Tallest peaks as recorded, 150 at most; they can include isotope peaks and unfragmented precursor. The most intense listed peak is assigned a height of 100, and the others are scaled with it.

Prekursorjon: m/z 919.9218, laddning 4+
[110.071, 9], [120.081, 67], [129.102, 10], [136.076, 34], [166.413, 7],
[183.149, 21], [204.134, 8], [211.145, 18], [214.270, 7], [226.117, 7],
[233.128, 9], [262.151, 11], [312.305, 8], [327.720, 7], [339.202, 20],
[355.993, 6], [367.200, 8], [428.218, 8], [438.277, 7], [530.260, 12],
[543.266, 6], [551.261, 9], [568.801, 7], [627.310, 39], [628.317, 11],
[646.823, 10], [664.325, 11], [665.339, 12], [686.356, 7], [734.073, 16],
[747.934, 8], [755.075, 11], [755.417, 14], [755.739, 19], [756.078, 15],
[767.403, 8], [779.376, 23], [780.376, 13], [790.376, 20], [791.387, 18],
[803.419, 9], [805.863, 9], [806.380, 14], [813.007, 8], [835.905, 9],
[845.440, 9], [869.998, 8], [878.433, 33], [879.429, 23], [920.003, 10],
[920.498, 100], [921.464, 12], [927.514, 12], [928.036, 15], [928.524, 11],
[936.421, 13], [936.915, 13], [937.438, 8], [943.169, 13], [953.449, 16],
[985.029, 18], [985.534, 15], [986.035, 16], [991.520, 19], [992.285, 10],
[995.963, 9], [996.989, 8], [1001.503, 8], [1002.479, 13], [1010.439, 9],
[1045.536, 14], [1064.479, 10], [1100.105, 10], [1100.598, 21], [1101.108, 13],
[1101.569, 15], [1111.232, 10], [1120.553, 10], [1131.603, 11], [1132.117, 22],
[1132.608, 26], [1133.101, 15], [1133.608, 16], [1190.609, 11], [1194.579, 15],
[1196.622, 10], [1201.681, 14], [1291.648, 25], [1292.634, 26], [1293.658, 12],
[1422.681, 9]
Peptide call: DEDKDKVGNIEYFGM(+15.99)GGFYGFPLQYYPYYGK
P(correct): 90%
Runners-up: none found
Matched intensity: 25%; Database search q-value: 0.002; Species: Rattus norvegicus; Observed mass: 3675.658 Da
Peak identities: 120.081 = immonium F | 129.102 = y1-H2O | 136.076 = immonium Y | 204.134 = y2 | 339.202 = int. PLQ | 367.200 = y3 | 530.260 = y4 | 627.310 = y5 | 628.317 = y5 M+1 | 790.376 = y6 | 805.863 = b14^2 | 936.421 = b17^2 | 936.915 = b17^2 M+1 | 953.449 = y7 | 1064.479 = y8-NH3 | 1194.579 = y9 | 1291.648 = y10

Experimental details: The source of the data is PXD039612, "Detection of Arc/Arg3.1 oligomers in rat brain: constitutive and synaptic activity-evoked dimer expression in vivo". The sample comes from Rattus norvegicus. The proteins had been digested by trypsin. Peptides were fragmented with HCD and the spectra were recorded on Orbitrap Exploris 480.